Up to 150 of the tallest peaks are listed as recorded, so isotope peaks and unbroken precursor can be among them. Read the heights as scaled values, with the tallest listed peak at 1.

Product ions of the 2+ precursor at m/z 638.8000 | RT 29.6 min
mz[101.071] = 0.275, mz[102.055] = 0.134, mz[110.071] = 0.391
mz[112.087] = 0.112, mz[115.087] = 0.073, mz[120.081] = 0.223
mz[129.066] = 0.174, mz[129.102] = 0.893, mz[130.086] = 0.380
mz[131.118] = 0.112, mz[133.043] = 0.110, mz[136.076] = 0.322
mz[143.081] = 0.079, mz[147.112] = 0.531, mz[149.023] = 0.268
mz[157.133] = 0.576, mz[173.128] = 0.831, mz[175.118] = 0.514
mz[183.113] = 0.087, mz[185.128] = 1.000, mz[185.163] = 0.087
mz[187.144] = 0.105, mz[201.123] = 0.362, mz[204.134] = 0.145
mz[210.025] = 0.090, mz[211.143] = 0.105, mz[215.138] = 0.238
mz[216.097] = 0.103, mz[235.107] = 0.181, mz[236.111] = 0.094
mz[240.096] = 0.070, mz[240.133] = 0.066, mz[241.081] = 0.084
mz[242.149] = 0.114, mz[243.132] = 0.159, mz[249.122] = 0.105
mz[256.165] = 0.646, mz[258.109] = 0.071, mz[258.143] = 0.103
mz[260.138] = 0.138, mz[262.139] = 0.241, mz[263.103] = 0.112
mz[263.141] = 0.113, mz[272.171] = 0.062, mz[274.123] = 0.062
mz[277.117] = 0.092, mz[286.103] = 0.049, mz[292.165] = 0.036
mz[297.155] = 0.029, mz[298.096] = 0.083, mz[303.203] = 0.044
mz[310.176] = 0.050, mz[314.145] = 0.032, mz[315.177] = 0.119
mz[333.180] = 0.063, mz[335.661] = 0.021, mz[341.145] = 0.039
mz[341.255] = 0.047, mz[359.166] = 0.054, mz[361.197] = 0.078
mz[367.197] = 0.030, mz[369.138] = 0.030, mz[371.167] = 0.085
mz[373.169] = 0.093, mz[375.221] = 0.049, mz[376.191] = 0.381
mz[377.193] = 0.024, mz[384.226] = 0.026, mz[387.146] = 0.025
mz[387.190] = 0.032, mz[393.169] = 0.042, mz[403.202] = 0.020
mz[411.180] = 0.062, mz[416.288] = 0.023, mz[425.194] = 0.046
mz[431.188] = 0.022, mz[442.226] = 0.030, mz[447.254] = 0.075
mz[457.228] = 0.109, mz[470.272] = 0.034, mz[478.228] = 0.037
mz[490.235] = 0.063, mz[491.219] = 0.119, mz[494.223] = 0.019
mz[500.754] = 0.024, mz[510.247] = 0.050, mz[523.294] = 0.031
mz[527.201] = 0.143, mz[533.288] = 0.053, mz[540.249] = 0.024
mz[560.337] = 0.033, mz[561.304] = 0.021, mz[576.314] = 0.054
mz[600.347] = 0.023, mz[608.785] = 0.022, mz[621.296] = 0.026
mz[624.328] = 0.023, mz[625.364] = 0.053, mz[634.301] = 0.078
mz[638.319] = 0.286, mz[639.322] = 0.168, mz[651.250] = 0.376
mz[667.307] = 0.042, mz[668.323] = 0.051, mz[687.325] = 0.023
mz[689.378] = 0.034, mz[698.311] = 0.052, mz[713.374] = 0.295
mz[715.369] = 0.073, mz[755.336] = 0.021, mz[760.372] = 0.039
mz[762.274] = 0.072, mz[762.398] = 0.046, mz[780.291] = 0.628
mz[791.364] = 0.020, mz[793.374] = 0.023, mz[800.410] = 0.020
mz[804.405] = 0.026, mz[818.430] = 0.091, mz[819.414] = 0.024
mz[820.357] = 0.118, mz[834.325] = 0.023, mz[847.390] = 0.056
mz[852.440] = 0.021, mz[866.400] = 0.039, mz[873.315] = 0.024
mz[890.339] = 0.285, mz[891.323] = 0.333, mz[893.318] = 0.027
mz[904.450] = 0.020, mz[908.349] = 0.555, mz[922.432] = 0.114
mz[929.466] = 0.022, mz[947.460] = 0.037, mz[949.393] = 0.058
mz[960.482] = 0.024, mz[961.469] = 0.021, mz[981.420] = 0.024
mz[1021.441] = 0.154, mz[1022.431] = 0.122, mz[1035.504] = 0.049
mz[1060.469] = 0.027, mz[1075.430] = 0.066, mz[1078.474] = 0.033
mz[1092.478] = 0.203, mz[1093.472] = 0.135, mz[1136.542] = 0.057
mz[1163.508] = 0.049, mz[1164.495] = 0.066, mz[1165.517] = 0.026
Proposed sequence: IAALQEC(cam)DNSR (confident, 99%)
PTMs: carbamidomethylation on C7
Elemental formula: C50H85N17O20S
Precursor mass error: -1.8 ppm
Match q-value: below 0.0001
Protein match: Programmed cell death protein 10 (C4Q5Z1)
Organism: Schistosoma mansoni
Observed mass: 1275.585 Da
Fragment ions: 101.071 (Q immonium) | 102.055 (E immonium) | 112.087 (R-NH3 immonium) | 133.043 (C(cam) immonium) | 157.133 (a2) | 175.118 (y1) | 185.128 (b2) | 256.165 (b3) | 359.166 (y3-NH3) | 376.191 (y3) | 377.193 (y3 iso1) | 384.226 (int. AALQ) | 442.226 (int. ALQE) | 491.219 (y4) | 651.250 (y5) | 762.274 (y6-H2O) | 780.291 (y6) | 890.339 (y7-H2O) | 891.323 (y7-NH3) | 908.349 (y7) | 1021.441 (y8) | 1092.478 (y9) | 1093.472 (y9 iso1) | 1163.508 (y10)

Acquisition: The biological source of the sample is Schistosoma mansoni. Conditions of this sample: material: male head; time: adult, 45 days after mouse infection; sex: male. Digestion protease: trypsin.